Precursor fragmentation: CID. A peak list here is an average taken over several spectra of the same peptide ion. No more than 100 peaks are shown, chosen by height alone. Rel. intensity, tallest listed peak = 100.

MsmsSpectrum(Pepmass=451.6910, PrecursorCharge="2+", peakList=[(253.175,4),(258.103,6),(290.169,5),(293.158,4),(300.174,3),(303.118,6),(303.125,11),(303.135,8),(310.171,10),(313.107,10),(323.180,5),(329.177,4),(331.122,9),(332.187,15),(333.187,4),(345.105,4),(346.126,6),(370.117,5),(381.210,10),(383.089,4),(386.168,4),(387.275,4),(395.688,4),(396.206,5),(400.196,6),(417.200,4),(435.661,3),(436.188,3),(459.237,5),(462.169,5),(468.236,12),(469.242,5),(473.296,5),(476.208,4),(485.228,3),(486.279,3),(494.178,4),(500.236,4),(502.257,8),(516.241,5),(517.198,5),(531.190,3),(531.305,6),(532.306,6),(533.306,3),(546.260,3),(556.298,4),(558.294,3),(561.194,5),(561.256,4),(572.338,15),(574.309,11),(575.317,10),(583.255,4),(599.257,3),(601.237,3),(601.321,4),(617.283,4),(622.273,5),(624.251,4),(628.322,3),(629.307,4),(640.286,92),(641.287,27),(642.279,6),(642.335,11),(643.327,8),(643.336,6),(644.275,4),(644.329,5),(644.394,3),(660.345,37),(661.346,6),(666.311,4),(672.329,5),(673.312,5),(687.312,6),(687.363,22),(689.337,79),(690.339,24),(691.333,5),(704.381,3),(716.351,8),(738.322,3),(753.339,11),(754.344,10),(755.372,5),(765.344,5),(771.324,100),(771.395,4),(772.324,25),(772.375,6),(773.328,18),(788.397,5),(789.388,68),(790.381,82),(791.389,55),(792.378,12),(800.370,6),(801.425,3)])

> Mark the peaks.
771.32 y(7), 640.29 y(6), 641.29 y(6) M+1, 772.32 y(7) M+1, 773.33 y(7) M+2, 468.24 y(4), 381.21 y(3), 310.17 y(2), 331.12 internal GDSA, 642.28 y(6) M+2, 469.24 y(4) M+1, 622.27 y(6)-H2O, 386.17 y(7)++, 583.26 y(5)

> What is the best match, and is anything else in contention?
MMGDSAYK (confidence 0.99)